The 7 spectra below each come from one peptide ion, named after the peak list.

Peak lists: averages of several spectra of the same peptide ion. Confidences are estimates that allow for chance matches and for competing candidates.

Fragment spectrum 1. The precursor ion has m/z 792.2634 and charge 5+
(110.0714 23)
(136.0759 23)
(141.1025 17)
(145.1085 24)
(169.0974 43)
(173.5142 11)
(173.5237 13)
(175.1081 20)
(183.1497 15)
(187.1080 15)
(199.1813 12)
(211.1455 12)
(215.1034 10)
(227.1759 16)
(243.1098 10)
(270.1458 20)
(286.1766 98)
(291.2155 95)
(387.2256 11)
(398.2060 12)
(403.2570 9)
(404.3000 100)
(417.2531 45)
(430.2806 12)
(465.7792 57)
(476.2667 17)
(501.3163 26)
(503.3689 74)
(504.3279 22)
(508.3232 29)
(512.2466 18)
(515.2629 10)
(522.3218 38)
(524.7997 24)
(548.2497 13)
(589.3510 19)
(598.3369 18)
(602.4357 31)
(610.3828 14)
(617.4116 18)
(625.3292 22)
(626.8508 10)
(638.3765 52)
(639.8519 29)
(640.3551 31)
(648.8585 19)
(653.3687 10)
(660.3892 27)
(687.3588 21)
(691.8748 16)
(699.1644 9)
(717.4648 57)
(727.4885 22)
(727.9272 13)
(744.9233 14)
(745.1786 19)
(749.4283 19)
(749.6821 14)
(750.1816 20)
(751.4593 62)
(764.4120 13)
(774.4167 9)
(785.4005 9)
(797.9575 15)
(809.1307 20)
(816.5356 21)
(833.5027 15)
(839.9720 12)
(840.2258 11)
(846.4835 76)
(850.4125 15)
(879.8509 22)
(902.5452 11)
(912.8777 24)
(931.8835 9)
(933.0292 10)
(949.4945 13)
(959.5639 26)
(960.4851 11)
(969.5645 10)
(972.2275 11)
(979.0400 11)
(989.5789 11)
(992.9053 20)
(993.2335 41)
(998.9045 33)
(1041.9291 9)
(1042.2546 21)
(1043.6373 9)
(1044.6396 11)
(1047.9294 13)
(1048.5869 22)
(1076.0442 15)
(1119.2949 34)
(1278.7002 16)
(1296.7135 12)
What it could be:
1. [iTRAQ4plex]-SLK[iTRAQ4plex]SEPIPEDDK[iTRAQ4plex]NAPVK[iTRAQ4plex]IVVGNSFVDVVLK[iTRAQ4plex] (confidence 99%)
Explained intensity: 34% | Order not fixed by the main ion series: S1-E5, P8-A14, P15-K17, I18-V19, N22-S23
Peak assignments: 145.1085 -> cleaved tag; 291.2155 -> y1; 404.3000 -> y2; 417.2531 -> b5^2+; 465.7792 -> b6^2+; 503.3689 -> y3; 522.3218 -> b7^2+; 602.4357 -> y4; 626.8508 -> b9-NH3^2+; 717.4648 -> y5; 809.1307 -> b17^3+; 816.5356 -> y6; 833.5027 -> b5; 879.8509 -> b19^3+; 912.8777 -> b20^3+; 931.8835 -> b21^3+; 972.2275 -> y23^3+; 979.0400 -> b14^2+; 998.9045 -> b23^3+; 1043.6373 -> b7; 1044.6396 -> b7 M+1; 1047.9294 -> b24^3+; 1119.2949 -> b26^3+

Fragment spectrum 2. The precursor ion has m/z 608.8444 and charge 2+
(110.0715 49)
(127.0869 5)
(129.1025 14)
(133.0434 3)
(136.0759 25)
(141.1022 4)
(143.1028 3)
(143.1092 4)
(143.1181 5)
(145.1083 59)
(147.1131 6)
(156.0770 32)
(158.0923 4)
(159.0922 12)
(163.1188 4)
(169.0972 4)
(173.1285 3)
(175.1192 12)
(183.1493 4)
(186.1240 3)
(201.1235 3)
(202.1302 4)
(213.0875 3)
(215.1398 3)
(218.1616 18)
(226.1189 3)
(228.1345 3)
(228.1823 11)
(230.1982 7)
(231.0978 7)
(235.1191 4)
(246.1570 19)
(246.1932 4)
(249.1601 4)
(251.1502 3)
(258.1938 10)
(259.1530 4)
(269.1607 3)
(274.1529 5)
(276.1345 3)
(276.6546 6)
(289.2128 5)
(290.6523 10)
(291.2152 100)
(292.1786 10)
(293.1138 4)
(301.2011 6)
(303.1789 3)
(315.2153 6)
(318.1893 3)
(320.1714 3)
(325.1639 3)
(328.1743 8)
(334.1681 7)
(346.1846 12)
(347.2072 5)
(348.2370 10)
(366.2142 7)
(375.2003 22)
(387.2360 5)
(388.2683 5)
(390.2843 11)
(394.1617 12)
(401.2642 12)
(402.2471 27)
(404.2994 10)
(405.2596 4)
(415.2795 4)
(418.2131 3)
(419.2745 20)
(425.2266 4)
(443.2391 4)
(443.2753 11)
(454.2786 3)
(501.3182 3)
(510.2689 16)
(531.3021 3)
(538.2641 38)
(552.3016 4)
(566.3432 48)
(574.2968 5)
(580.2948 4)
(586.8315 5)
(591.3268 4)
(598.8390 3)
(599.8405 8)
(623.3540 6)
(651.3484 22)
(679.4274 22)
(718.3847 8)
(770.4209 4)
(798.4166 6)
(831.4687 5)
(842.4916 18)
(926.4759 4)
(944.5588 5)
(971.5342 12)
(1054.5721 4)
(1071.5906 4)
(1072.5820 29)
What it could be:
1. [iTRAQ4plex]-TEYLFQK[iTRAQ4plex] (confidence 99%)
Explained intensity: 50% | Order not fixed by the main ion series: none
Peak assignments: 136.0759 -> immonium Y; 145.1083 -> cleaved tag; 218.1616 -> a1; 246.1570 -> b1; 276.1345 -> internal FQ; 291.2152 -> y1; 293.1138 -> internal EY; 347.2072 -> a2; 375.2003 -> b2; 401.2642 -> y2-H2O; 402.2471 -> y2-NH3; 419.2745 -> y2; 510.2689 -> a3; 538.2641 -> b3; 566.3432 -> y3; 599.8405 -> precursor-H2O^2+; 623.3540 -> a4; 651.3484 -> b4; 679.4274 -> y4; 770.4209 -> a5; 798.4166 -> b5; 842.4916 -> y5; 926.4759 -> b6; 971.5342 -> y6

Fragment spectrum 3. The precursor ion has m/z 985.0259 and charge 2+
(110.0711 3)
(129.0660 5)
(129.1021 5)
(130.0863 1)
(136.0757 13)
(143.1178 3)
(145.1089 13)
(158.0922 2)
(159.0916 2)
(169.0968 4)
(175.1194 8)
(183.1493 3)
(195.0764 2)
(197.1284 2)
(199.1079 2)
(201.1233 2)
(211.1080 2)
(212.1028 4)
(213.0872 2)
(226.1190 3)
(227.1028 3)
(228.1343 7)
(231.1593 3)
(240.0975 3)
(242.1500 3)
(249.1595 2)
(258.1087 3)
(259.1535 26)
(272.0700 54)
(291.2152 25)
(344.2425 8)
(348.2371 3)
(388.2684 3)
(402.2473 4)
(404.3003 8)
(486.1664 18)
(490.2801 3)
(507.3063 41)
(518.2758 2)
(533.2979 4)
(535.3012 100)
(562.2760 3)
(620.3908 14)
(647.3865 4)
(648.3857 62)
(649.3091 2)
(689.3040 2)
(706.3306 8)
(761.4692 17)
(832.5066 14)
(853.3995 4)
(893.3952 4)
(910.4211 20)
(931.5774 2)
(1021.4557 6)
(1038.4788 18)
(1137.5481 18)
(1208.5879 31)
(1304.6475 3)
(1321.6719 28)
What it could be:
1. [iTRAQ4plex]-NLYIIAVQGFGSC[Carbamidomethyl]LNR (confidence 99%)
Explained intensity: 73% | Order not fixed by the main ion series: L2-Y3, L14-N15
Peak assignments: 136.0757 -> immonium Y; 145.1089 -> cleaved tag; 158.0922 -> y1-NH3; 175.1194 -> y1; 228.1343 -> internal VQ; 231.1593 -> a1; 259.1535 -> b1; 344.2425 -> a2; 402.2473 -> y3; 507.3063 -> a3; 518.2758 -> b3-NH3; 535.3012 -> b3; 562.2760 -> y4; 620.3908 -> a4; 648.3857 -> b4; 649.3091 -> y5; 689.3040 -> y6-NH3; 706.3306 -> y6; 761.4692 -> b5; 832.5066 -> b6; 853.3995 -> y7; 893.3952 -> y8-NH3; 910.4211 -> y8; 931.5774 -> b7; 1021.4557 -> y9-NH3; 1038.4788 -> y9; 1137.5481 -> y10; 1208.5879 -> y11; 1304.6475 -> y12-NH3; 1321.6719 -> y12

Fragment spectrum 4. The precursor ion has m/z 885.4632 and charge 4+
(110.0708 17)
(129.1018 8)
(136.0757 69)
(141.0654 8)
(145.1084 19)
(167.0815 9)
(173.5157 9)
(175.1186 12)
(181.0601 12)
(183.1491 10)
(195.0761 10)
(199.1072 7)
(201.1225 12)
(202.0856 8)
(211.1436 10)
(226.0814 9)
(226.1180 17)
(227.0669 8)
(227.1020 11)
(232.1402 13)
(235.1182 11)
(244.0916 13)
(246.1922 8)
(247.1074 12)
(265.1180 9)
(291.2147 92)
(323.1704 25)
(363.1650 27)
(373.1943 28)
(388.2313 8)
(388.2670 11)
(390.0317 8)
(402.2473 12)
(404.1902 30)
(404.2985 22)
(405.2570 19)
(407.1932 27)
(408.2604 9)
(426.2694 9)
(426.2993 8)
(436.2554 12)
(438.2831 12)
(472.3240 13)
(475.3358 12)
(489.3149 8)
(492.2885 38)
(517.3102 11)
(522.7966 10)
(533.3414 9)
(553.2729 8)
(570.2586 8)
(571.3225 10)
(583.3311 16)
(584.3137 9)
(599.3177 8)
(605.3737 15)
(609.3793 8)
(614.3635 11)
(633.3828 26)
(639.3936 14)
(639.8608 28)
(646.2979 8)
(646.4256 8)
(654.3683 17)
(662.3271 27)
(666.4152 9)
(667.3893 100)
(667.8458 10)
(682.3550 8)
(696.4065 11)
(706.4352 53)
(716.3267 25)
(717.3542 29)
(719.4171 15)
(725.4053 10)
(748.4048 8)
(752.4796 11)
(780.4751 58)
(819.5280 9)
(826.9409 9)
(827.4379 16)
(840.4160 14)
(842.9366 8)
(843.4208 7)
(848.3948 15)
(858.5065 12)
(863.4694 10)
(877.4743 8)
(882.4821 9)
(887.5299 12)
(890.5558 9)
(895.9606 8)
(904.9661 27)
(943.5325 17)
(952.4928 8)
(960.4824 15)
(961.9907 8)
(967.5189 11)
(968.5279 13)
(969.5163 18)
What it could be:
1. [iTRAQ4plex]-SLPPQLYTTQDITQPIYTHDISYNLSNK[iTRAQ4plex] (confidence 99%)
Explained intensity: 40% | Order not fixed by the main ion series: L2-Q5, T8-Q14, P15-T18, D20-I21
Peak assignments: 110.0708 -> immonium H; 136.0757 -> immonium Y; 145.1084 -> cleaved tag; 232.1402 -> b1; 291.2147 -> y1; 323.1704 -> internal PPQ; 388.2313 -> y2-NH3; 405.2570 -> y2; 436.2554 -> internal LPPQ; 492.2885 -> y3; 599.3177 -> y9^2+; 605.3737 -> y4; 639.3936 -> a5; 667.3893 -> b5; 667.8458 -> y10^2+; 719.4171 -> y5; 752.4796 -> a6; 780.4751 -> b6; 882.4821 -> y6; 895.9606 -> y14-H2O^2+; 904.9661 -> y14^2+; 943.5325 -> b7; 952.4928 -> y7-NH3; 960.4824 -> y15-NH3^2+; 969.5163 -> y7

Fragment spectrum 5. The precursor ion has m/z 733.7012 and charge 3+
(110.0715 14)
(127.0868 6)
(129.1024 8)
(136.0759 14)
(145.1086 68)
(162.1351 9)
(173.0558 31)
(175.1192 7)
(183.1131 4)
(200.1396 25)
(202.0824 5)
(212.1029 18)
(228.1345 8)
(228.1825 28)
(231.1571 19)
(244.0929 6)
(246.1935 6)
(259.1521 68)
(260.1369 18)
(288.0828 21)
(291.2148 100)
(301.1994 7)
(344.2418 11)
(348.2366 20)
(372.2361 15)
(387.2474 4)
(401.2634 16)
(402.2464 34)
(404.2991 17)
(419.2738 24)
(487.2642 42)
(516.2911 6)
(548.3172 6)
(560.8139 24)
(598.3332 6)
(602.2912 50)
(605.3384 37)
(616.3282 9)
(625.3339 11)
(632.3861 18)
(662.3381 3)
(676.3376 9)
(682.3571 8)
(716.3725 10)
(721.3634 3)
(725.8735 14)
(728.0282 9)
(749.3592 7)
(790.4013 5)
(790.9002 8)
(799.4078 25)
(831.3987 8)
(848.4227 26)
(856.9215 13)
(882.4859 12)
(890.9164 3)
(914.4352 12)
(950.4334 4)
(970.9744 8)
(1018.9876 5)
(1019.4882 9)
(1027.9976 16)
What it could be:
1. [iTRAQ4plex]-NIDDFSNEK[iTRAQ4plex]NEGEQK[iTRAQ4plex] (confidence 99%)
Explained intensity: 69% | Order not fixed by the main ion series: N10-E11
Peak assignments: 145.1086 -> cleaved tag; 202.0824 -> internal SN; 231.1571 -> a1; 244.0929 -> internal NE; 259.1521 -> b1; 291.2148 -> y1; 344.2418 -> a2; 372.2361 -> b2; 387.2474 -> internal K[iTRAQ4plex]N; 401.2634 -> y2-H2O; 402.2464 -> y2-NH3; 419.2738 -> y2; 487.2642 -> b3; 516.2911 -> internal NEK[iTRAQ4plex]; 548.3172 -> y3; 560.8139 -> y7^2+; 602.2912 -> b4; 605.3384 -> y4; 616.3282 -> y8-H2O^2+; 625.3339 -> y8^2+; 676.3376 -> b9^2+; 682.3571 -> y9^2+; 716.3725 -> y5-H2O; 721.3634 -> a5; 725.8735 -> y10^2+; 728.0282 -> precursor-NH3^3+; 749.3592 -> b5; 790.4013 -> y11-H2O^2+; 790.9002 -> y11-NH3^2+; 799.4078 -> y11^2+; 831.3987 -> y6-NH3; 848.4227 -> y6; 856.9215 -> y12^2+; 890.9164 -> b13^2+; 914.4352 -> y13^2+; 950.4334 -> b7; 970.9744 -> y14^2+

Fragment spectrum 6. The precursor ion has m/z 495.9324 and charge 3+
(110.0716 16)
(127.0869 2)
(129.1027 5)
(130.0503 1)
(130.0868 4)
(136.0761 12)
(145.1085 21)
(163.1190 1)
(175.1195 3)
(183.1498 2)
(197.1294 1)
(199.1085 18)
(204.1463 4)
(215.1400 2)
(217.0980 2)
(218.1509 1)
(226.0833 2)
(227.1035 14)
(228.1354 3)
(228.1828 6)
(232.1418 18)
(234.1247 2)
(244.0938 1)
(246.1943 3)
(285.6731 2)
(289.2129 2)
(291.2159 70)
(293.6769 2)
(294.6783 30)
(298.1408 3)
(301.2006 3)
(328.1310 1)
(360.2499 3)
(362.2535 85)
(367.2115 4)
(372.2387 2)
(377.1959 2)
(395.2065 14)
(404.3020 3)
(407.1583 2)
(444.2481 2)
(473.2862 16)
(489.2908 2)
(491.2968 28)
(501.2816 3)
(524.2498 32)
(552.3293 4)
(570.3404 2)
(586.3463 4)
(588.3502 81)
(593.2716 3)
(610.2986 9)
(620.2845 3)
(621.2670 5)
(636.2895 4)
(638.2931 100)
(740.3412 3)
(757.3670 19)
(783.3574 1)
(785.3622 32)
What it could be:
1. [iTRAQ4plex]-SYENFLPEAK[iTRAQ4plex] (confidence 99%)
Explained intensity: 87% | Order not fixed by the main ion series: none
Peak assignments: 136.0761 -> immonium Y; 145.1085 -> cleaved tag; 199.1085 -> internal PE-CO; 204.1463 -> a1; 226.0833 -> internal EN-H2O; 227.1035 -> internal PE; 232.1418 -> b1; 244.0938 -> internal EN; 285.6731 -> y4-H2O^2+; 291.2159 -> y1; 294.6783 -> y4^2+; 298.1408 -> internal PEA; 362.2535 -> y2; 367.2115 -> a2; 377.1959 -> b2-H2O; 395.2065 -> b2; 407.1583 -> internal YEN; 473.2862 -> y3-H2O; 491.2968 -> y3; 524.2498 -> b3; 570.3404 -> y4-H2O; 588.3502 -> y4; 610.2986 -> a4; 620.2845 -> b4-H2O; 621.2670 -> b4-NH3; 638.2931 -> b4; 757.3670 -> a5; 785.3622 -> b5

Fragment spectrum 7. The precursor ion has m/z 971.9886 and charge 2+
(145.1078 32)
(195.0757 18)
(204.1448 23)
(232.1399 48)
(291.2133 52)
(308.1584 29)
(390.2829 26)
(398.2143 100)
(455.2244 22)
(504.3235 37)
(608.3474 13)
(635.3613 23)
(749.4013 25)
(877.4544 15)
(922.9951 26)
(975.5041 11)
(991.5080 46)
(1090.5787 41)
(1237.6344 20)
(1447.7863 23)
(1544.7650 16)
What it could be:
1. [iTRAQ4plex]-SPS[Phospho]PLFVNQNMNVK[iTRAQ4plex] (confidence 98%)
Explained intensity: 85% | Order not fixed by the main ion series: P2-S3, P4-L5
Peak assignments: 145.1078 -> cleaved tag; 204.1448 -> a1; 232.1399 -> b1; 291.2133 -> y1; 390.2829 -> y2; 398.2143 -> b3-H3PO4; 504.3235 -> y3; 608.3474 -> b5-H3PO4; 635.3613 -> y4; 749.4013 -> y5; 877.4544 -> y6; 922.9951 -> precursor-H3PO4^2+; 991.5080 -> y7; 1090.5787 -> y8; 1237.6344 -> y9; 1447.7863 -> y11

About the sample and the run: The sample under study is from Plasmodium falciparum. The technique used to fragment the peptides was HCD.